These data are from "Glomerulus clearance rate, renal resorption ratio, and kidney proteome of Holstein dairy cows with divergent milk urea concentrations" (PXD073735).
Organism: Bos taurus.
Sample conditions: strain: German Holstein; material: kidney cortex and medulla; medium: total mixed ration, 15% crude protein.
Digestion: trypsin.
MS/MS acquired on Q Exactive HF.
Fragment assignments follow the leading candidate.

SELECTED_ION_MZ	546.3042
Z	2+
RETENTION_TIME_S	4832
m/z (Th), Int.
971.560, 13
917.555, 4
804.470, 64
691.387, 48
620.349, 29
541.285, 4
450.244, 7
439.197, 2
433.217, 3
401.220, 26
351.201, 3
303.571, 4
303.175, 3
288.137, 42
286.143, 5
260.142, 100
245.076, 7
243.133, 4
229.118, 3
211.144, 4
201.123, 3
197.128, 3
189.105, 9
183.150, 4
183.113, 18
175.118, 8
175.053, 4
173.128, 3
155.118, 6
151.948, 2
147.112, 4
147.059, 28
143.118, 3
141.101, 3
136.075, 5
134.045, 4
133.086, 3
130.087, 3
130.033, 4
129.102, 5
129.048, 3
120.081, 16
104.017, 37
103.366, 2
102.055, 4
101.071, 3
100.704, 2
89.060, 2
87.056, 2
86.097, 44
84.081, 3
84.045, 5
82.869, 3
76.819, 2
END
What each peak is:
84.045  Q-NH3 immonium
86.097  L/I immonium
101.071  Q immonium
120.081  F immonium
147.059  a1
175.118  y1
260.142  a2
288.137  b2
303.175  y2
401.220  b3
433.217  y3-NH3
450.244  y3
620.349  y5
691.387  y6
804.470  y7
917.555  y8
Sequence: C[+71.0371]LLAGLFQR (confidence 99%)
Modified residues: propionamide on C1; Molecular formula: C49H82N14O12S; Calculated mass: 1090.5957 Da; Intensity explained: 69%; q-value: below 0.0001; Protein match: Lysophosphatidic acid phosphatase type 6 (ACP6, A6H757); Position in protein: 176-184; Species: Bos taurus; Observed mass: 1090.594 Da; Order taken from the database: G5-L6